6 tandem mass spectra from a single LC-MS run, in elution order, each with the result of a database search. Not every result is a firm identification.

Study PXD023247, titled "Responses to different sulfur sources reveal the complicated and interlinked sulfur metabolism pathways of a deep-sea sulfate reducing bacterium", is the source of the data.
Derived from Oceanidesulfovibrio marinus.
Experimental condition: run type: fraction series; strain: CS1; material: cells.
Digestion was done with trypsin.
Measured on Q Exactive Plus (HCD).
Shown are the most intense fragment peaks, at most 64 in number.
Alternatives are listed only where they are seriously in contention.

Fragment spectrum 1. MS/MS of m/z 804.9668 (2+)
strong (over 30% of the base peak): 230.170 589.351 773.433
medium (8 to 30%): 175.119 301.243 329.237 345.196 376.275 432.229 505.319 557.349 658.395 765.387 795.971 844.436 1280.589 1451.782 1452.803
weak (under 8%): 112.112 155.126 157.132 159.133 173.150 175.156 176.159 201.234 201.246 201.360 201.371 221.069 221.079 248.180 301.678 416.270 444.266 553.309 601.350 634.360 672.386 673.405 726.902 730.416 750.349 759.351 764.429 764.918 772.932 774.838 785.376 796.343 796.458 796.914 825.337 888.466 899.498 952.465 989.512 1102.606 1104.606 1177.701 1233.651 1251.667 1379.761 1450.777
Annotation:
y1 +K(tmt): 376.28
y2 +E: 505.32
y3 +E: 634.36
y5 +K(tmt)W: 1177.70
y5++: 589.35
b2 +(tmt)-SD: 432.23
b5 +K(tmt)WE: 1104.61
b6 +E: 1233.65
intact tag: 230.17
ID: (tmt)-SDK(tmt)WEEK(tmt)
Confidence: 95%
Calculated mass: 1607.9128 Da
Bond coverage: 4 of 6
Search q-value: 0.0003

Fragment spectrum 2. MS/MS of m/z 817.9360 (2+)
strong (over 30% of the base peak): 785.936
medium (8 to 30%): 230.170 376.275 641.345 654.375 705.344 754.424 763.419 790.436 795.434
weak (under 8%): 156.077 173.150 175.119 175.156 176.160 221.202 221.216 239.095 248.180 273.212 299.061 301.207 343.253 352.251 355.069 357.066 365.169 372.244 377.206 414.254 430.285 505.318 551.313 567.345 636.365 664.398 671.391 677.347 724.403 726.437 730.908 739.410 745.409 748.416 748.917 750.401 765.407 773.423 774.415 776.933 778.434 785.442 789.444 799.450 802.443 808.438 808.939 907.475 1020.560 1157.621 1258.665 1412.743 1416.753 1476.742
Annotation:
y1 +K(tmt): 376.28
y2 +E: 505.32
y4 +C(cam)L: 778.43
y5 +E: 907.48
y6 +L: 1020.56
y7 +H: 1157.62
y8 +T: 1258.67
b1 +(tmt)-M(ox): 377.21
b2-CH4SO: 414.25
b3-CH4SO: 551.31
b4-CH4SO: 664.40
precursor-CH4SO++: 785.94
intact tag: 230.17
ID: (tmt)-M(ox)THLEC(cam)LEK(tmt)
Confidence: 90%
Calculated mass: 1633.8573 Da
Bond coverage: 7 of 8
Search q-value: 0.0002

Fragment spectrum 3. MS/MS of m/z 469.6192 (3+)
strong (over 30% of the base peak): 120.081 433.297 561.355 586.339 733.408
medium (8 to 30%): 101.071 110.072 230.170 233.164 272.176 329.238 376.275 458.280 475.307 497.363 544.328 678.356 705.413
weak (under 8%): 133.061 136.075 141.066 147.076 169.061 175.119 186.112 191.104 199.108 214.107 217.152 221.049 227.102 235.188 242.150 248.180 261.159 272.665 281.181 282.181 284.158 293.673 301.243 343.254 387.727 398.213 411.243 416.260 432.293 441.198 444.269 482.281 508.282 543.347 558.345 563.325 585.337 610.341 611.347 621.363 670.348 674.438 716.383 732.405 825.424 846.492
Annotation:
y1 +K(tmt): 376.28
y2 +G: 433.30
y2++: 217.15
y3 +Q: 561.36
y3++: 281.18
y4 +L: 674.44
b1 +(tmt)-V: 329.24
b2 +E: 458.28
b3 +Q: 586.34
b4 +F: 733.41
b5 +L: 846.49
y3-H2O: 543.35
y3-NH3: 544.33
y3-NH3++: 272.67
b4-NH3: 716.38
a1: 301.24
a3: 558.35
a4: 705.41
int FL-CO: 233.16
int LQ: 242.15
int FL: 261.16
Imm-Q: 101.07
Imm-F: 120.08
intact tag: 230.17
ID: (tmt)-VEQFLQGK(tmt)
Confidence: 99%
Calculated mass: 1405.8335 Da
Bond coverage: 7 of 7
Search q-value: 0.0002

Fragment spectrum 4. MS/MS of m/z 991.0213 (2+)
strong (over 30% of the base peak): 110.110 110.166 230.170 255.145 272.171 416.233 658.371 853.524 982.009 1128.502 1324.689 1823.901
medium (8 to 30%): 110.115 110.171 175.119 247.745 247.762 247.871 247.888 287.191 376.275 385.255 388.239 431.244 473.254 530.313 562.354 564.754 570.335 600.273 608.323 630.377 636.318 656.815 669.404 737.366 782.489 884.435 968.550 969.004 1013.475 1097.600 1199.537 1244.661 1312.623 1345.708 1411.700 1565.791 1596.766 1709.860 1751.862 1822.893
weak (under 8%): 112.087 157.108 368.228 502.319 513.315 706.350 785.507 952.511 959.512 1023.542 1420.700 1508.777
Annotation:
y1 +R: 175.12
y2 +P: 272.17
y3 +I: 385.26
y5 +GA: 513.32
y6 +G: 570.34
y7 +V: 669.40
y8 +I: 782.49
y9 +A: 853.52
y10 +D: 968.55
y11 +E: 1097.60
y12 +F: 1244.66
y13 +T: 1345.71
y14 +Y: 1508.78
y15 +G: 1565.79
b1 +(tmt)-G: 287.19
b2 +E: 416.23
b3 +G: 473.25
b4 +Y: 636.32
b5 +T: 737.37
b6 +F: 884.44
b7 +E: 1013.48
b8 +D: 1128.50
b9 +A: 1199.54
b10 +I: 1312.62
b11 +V: 1411.70
b14 +GGA: 1596.77
b15 +I: 1709.86
y1-H2O: 157.11
y2-NH3: 255.15
y3-NH3: 368.23
a2: 388.24
a4: 608.32
precursor-H2O++: 982.01
Imm-R-NH3: 112.09
intact tag: 230.17
ID: (tmt)-GEGYTFEDAIVGGAIPR
Confidence: 99%
Calculated mass: 1980.0155 Da
Bond coverage: 15 of 16
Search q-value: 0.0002
Another precursor seems to contribute: (tmt)-GGSVQPGFANFEWK(tmt) (2+, m/z 991.53): y1 376.28, b3 431.24, b4 530.31, y2 562.35, b5 658.37, y5 952.51, b8 959.51, y6 1023.54, y9 1324.69, b12 1420.70

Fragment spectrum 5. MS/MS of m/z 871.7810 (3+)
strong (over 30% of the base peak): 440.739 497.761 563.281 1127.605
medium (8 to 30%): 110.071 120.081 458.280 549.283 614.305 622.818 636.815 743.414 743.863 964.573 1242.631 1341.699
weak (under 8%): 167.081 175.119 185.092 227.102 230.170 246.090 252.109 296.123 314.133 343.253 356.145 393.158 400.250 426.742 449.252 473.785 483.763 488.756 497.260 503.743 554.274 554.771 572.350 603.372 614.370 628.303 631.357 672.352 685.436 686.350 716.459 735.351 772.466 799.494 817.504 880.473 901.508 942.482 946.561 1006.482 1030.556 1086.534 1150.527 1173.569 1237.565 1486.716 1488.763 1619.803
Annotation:
y1 +R: 175.12
y8: 1006.48
y8++: 503.74
y10 +GS: 1150.53
y11 +S: 1237.57
b1 +(tmt)-I: 343.25
b3 +IM(ox): 603.37
b4 +L: 716.46
b5 +T: 817.50
b6 +F: 964.57
y8-CH4SO: 942.48
y10-CH4SO: 1086.53
y11-CH4SO: 1173.57
b5-H2O: 799.49
b6-H2O: 946.56
Imm-F: 120.08
intact tag: 230.17
ID: (tmt)-IIM(ox)LTFPSEVSGSPM(ox)VC(cam)NLTR
Confidence: 90%
Calculated mass: 2612.3215 Da
Bond coverage: 9 of 20
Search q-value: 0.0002

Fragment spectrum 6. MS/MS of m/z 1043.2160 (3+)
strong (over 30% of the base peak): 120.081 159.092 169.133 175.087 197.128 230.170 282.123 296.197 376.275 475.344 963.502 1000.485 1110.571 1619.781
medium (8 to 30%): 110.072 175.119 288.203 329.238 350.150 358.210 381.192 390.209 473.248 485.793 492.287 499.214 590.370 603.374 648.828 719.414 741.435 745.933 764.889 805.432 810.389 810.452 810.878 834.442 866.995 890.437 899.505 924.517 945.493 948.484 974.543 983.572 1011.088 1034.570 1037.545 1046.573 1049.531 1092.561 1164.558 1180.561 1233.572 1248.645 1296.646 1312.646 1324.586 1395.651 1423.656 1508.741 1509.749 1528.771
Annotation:
y1 +R: 175.12
y3 +NT: 390.21
y10: 1180.56
y12 +NT: 1395.65
y13 +I: 1508.74
b13++: 745.93
b14++ +E: 810.45
b15++ +I: 867.00
b17++ +NT: 974.54
y14-H2O: 1619.78
y14-H2O++: 810.39
y14-NH3++: 810.88
precursor-NH3+++: 1037.55
Imm-H: 110.07
intact tag: 230.17
y13 isotope: 1509.75
ID: (tmt)-LESIGQLAAGIAHEINTPTQYVSDNTR
Confidence: 60%